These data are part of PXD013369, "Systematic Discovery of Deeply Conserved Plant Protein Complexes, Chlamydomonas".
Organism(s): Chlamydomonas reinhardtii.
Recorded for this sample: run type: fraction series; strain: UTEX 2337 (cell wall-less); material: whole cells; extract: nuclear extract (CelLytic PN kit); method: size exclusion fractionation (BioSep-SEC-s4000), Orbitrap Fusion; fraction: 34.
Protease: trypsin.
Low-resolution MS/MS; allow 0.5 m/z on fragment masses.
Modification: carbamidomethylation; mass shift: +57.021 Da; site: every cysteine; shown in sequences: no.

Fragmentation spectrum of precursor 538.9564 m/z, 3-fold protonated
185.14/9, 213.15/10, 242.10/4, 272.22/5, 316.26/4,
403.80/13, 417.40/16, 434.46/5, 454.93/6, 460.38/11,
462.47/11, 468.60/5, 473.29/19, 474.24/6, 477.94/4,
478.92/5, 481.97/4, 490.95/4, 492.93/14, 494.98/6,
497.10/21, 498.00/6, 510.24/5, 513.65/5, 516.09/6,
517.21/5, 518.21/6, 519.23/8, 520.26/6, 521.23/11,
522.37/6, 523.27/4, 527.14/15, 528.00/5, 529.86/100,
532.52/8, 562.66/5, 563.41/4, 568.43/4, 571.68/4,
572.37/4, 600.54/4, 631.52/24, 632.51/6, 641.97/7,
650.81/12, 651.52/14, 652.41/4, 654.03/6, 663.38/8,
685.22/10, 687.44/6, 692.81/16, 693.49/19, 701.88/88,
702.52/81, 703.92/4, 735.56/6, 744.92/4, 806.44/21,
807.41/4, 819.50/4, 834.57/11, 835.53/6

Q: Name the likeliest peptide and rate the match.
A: LVPHTFTGMSAGVAVK (prob. 0.99)

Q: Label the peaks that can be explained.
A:
  701.88 y14++
  631.52 y7
  473.29 y5
  692.81 y14-H2O++
  492.93 b9++
  213.15 b2
  685.22 b14++
  185.14 a2
  632.51 y7 M+1
  474.24 y5 M+1
  819.50 y9